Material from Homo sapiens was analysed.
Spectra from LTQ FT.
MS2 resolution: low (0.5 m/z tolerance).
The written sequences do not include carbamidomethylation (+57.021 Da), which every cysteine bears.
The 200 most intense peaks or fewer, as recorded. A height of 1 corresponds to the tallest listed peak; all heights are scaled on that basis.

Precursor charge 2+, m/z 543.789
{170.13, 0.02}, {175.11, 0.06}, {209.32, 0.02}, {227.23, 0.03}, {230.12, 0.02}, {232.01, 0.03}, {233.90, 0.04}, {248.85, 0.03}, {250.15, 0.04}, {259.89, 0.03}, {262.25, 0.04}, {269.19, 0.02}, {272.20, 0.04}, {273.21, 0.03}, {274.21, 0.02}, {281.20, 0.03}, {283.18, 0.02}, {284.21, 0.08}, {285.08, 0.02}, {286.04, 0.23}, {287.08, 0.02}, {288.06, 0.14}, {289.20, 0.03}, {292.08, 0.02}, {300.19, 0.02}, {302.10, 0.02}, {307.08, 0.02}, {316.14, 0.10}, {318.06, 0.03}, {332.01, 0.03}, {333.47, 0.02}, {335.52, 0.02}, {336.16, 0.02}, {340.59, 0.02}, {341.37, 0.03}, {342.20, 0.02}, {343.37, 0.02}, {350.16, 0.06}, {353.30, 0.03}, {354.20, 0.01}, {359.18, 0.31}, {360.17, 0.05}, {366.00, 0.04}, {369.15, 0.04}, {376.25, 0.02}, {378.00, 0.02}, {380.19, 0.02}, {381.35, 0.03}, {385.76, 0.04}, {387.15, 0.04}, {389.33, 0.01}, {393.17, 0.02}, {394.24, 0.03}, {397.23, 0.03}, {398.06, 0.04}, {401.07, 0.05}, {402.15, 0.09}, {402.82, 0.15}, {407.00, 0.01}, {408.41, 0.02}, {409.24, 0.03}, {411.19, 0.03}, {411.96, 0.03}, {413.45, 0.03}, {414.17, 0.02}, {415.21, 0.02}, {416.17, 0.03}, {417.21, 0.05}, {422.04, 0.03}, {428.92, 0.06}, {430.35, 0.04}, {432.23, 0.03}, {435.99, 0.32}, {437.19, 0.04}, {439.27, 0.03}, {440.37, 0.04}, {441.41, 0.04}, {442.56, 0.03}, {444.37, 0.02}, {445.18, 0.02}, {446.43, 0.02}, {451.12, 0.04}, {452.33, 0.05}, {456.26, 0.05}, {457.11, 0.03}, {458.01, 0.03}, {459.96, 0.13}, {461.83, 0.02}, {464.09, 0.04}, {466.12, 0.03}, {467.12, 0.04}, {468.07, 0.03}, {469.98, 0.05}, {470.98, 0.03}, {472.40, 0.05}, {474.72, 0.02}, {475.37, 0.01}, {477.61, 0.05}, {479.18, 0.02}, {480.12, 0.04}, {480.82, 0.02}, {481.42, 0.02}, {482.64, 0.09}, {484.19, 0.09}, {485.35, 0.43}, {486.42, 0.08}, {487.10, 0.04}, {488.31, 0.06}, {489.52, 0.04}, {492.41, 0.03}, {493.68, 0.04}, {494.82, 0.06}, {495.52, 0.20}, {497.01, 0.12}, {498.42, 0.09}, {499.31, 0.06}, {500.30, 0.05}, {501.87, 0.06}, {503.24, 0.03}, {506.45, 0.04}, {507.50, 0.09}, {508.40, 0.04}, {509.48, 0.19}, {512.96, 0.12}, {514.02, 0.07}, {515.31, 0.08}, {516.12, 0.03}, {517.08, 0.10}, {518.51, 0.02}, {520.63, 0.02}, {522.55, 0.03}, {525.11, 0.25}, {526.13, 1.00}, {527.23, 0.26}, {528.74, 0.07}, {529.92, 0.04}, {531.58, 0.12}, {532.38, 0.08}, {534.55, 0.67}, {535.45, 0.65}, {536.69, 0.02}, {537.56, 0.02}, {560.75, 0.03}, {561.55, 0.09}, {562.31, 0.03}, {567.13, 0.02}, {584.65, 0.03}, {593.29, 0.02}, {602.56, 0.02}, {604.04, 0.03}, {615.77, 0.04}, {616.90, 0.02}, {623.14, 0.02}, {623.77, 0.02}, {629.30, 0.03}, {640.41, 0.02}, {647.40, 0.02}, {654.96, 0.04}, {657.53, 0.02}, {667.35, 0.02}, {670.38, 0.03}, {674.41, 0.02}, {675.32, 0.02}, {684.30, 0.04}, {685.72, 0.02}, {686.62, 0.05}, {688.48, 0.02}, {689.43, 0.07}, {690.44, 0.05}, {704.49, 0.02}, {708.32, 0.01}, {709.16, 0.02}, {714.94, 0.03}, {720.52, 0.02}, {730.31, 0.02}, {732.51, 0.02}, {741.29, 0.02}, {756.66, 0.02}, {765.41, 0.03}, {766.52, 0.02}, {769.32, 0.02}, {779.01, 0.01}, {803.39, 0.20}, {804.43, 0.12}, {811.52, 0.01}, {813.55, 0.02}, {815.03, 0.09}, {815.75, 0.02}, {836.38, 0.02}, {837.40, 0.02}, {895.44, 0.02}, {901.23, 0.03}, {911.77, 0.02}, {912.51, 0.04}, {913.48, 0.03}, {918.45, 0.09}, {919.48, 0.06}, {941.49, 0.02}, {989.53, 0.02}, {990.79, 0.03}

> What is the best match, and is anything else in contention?
1. PADNKCLLR (prob. 99%)

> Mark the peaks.
y1	175.11
y2	288.06
b4	398.06
y6(2+)	402.15
y7(2+)	459.96
y8(2+)	495.52
b5	526.13
b5+i	527.23
precursor-H2O(2+)	534.55
y6	803.39
y6+i	804.43
y7	918.45
y7+i	919.48

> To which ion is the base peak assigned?
m/z 526.13 is due to b5, that is, the first 5 residues (PADNK), charge 1+.

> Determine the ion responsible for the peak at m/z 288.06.
m/z 288.06 corresponds to y2, i.e. the last 2 residues (LR), charge 1+.

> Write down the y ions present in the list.
y1, y2, y6, y7 and y8.

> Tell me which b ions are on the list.
b4 and b5.